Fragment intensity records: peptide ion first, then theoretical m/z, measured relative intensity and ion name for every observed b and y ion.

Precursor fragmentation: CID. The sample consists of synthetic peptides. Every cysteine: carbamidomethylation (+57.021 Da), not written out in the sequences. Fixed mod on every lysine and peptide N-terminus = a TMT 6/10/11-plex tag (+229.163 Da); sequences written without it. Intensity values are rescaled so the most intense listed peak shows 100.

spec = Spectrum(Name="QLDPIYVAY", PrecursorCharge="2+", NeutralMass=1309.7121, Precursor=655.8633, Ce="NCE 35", data=[(253.118, 37, "y2+"), (352.187, 25, "y3+"), (515.250, 37, "y4+"), (586.340, 12, "b3+"), (628.334, 87, "y5+"), (796.477, 50, "b5+"), (959.540, 87, "b6+"), (1058.608, 100, "b7+")])

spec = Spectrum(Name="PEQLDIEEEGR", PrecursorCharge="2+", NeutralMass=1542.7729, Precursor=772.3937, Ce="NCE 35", data=[(232.140, 7, "y2+"), (361.183, 11, "y3+"), (456.266, 18, "b2+"), (490.226, 18, "y4+"), (584.324, 16, "b3+"), (619.268, 4, "y5+"), (697.408, 11, "b4+"), (732.352, 85, "y6+"), (812.435, 100, "b5+"), (847.379, 11, "y7+"), (925.519, 15, "b6+"), (960.463, 8, "y8+"), (1054.562, 29, "b7+"), (1088.522, 14, "y9+"), (1183.604, 20, "b8+"), (1217.564, 3, "y10+"), (1312.647, 19, "b9+"), (1369.668, 10, "b10+")])

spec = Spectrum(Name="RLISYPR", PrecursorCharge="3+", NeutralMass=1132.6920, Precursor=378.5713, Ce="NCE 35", data=[(136.589, 9, "y2++"), (175.119, 15, "y1+"), (193.639, 26, "b1++"), (250.181, 6, "b2++"), (261.637, 2, "y4++"), (272.172, 34, "y2+"), (306.723, 4, "b3++"), (350.239, 21, "b4++"), (386.271, 3, "b1+"), (431.771, 100, "b5++"), (435.235, 19, "y3+"), (480.297, 17, "b6++"), (499.355, 2, "b2+"), (522.267, 75, "y4+"), (635.351, 10, "y5+"), (699.471, 2, "b4+"), (748.435, 5, "y6+"), (862.535, 2, "b5+")])

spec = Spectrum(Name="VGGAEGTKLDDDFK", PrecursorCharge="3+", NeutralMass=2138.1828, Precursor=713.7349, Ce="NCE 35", data=[(329.239, 12, "b1+"), (376.276, 31, "y1+"), (377.203, 6, "y4++"), (386.260, 4, "b2+"), (434.716, 2, "y5++"), (443.282, 4, "b3+"), (491.258, 4, "y6++"), (514.319, 12, "b4+"), (523.344, 67, "y2+"), (579.848, 22, "b8++"), (636.390, 16, "b9++"), (638.371, 33, "y3+"), (643.361, 29, "b5+"), (669.887, 10, "y7++"), (693.903, 100, "b10++"), (700.383, 22, "b6+"), (748.922, 31, "y9++"), (751.417, 63, "b11++"), (753.398, 37, "y4+"), (801.430, 6, "b7+"), (808.930, 98, "b12++"), (813.443, 8, "y10++"), (848.962, 12, "y11++"), (868.425, 16, "y5+"), (877.472, 10, "y12++"), (882.464, 16, "b13++"), (905.983, 43, "y13++"), (981.509, 4, "y6+"), (1271.772, 8, "b9+")])

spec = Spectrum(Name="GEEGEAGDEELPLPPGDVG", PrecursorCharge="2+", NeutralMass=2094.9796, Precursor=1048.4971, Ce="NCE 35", data=[(444.209, 3, "y5+"), (541.262, 100, "y6+"), (731.341, 4, "b5+"), (751.398, 33, "y8+"), (802.378, 5, "b6+"), (859.399, 3, "b7+"), (864.483, 18, "y9+"), (974.426, 4, "b8+"), (993.525, 3, "y10+"), (1103.469, 2, "b9+"), (1122.568, 2, "y11+"), (1232.512, 18, "b10+"), (1294.616, 2, "y13+"), (1345.596, 43, "b11+"), (1365.653, 2, "y14+"), (1555.733, 99, "b13+")])

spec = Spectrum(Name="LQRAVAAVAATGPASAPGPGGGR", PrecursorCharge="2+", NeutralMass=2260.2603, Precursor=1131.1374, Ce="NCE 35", data=[(343.254, 3, "b1+"), (443.236, 7, "y5+"), (471.313, 5, "b2+"), (500.258, 3, "y6+"), (597.310, 36, "y7+"), (612.310, 2, "y15++"), (627.414, 11, "b3+"), (641.396, 3, "b11++"), (668.347, 12, "y8+"), (669.906, 5, "b12++"), (697.363, 2, "y17++"), (698.451, 4, "b4+"), (718.433, 1, "b13++"), (732.881, 2, "y18++"), (753.951, 6, "b14++"), (755.379, 12, "y9+"), (782.416, 1, "y19++"), (797.519, 14, "b5+"), (817.934, 1, "y20++"), (826.417, 4, "y10+"), (832.986, 4, "b16++"), (868.557, 11, "b6+"), (881.512, 2, "b17++"), (895.985, 9, "y21++"), (910.023, 6, "b18++"), (923.469, 26, "y11+"), (939.594, 18, "b7+"), (958.549, 2, "b19++"), (960.014, 4, "y22++"), (980.491, 25, "y12+"), (987.060, 3, "b20++"), (1015.571, 3, "b21++"), (1038.662, 18, "b8+"), (1044.082, 16, "b22++"), (1081.538, 38, "y13+"), (1109.699, 100, "b9+"), (1152.576, 27, "y14+"), (1180.736, 11, "b10+"), (1223.613, 34, "y15+"), (1281.784, 18, "b11+"), (1322.681, 21, "y16+"), (1338.806, 19, "b12+"), (1393.718, 29, "y17+"), (1464.755, 29, "y18+"), (1506.895, 12, "b14+"), (1563.824, 20, "y19+"), (1593.927, 18, "b15+"), (1634.861, 40, "y20+"), (1664.964, 63, "b16+"), (1762.017, 4, "b17+"), (1790.962, 4, "y21+"), (1819.039, 8, "b18+"), (1916.092, 2, "b19+"), (1973.113, 1, "b20+")])

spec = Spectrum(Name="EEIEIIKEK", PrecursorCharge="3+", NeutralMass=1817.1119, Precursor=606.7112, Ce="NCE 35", data=[(359.213, 14, "b1+"), (376.276, 29, "y1+"), (431.792, 21, "y3++"), (488.255, 59, "b2+"), (505.318, 22, "y2+"), (544.876, 52, "y5++"), (609.397, 2, "y6++"), (657.408, 32, "b7++"), (665.939, 53, "y7++"), (721.929, 34, "b8++"), (730.382, 100, "b4+"), (843.466, 21, "b5+"), (862.576, 12, "y3+"), (956.550, 10, "b6+"), (975.660, 6, "y4+"), (1088.744, 2, "y5+"), (1217.787, 2, "y6+")])

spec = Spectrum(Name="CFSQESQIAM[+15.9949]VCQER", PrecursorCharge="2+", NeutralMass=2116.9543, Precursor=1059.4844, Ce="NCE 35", data=[(592.251, 33, "y4+"), (752.360, 33, "b4+"), (881.402, 100, "b5+"), (909.392, 33, "y7+"), (968.435, 67, "b6+"), (1096.493, 67, "b7+"), (1209.577, 100, "b8+"), (1237.566, 33, "y10+"), (1280.614, 67, "b9+")])

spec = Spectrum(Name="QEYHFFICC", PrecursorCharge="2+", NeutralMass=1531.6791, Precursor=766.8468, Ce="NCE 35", data=[(339.079, 50, "y2+"), (358.229, 3, "b1+"), (394.200, 17, "b4++"), (452.163, 15, "y3+"), (467.735, 48, "b5++"), (487.271, 14, "b2+"), (541.269, 76, "b6++"), (597.811, 65, "b7++"), (599.232, 12, "y4+"), (650.335, 17, "b3+"), (677.826, 100, "b8++"), (746.300, 14, "y5+"), (787.394, 37, "b4+"), (883.359, 6, "y6+"), (934.462, 36, "b5+"), (1046.422, 6, "y7+"), (1081.530, 44, "b6+"), (1194.615, 71, "b7+"), (1354.645, 1, "b8+")])

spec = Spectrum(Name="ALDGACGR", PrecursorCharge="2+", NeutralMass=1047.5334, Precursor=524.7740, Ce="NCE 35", data=[(175.119, 16, "y1+"), (232.140, 9, "y2+"), (260.618, 2, "y5++"), (301.207, 47, "b1+"), (318.132, 2, "y6++"), (374.674, 2, "y7++"), (392.171, 8, "y3+"), (414.291, 55, "b2+"), (463.208, 16, "y4+"), (520.230, 100, "y5+"), (529.318, 96, "b3+"), (586.340, 31, "b4+"), (635.257, 25, "y6+"), (657.377, 55, "b5+"), (748.341, 32, "y7+"), (817.408, 33, "b6+"), (874.429, 22, "b7+")])

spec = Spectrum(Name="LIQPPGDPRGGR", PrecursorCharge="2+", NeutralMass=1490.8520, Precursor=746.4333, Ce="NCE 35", data=[(343.254, 2, "b1+"), (456.338, 5, "b2+"), (542.316, 91, "y5+"), (584.397, 17, "b3+"), (714.364, 10, "y7+"), (908.470, 6, "y9+"), (950.551, 100, "b7+"), (1036.528, 1, "y10+"), (1149.612, 1, "y11+"), (1203.705, 1, "b9+")])

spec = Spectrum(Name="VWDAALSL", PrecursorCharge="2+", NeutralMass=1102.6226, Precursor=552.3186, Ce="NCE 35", data=[(219.134, 43, "y2+"), (332.218, 9, "y3+"), (403.255, 3, "y4+"), (474.292, 9, "y5+"), (515.318, 4, "b2+"), (630.345, 3, "b3+"), (701.382, 6, "b4+"), (772.419, 33, "b5+"), (885.503, 100, "b6+"), (972.535, 4, "b7+")])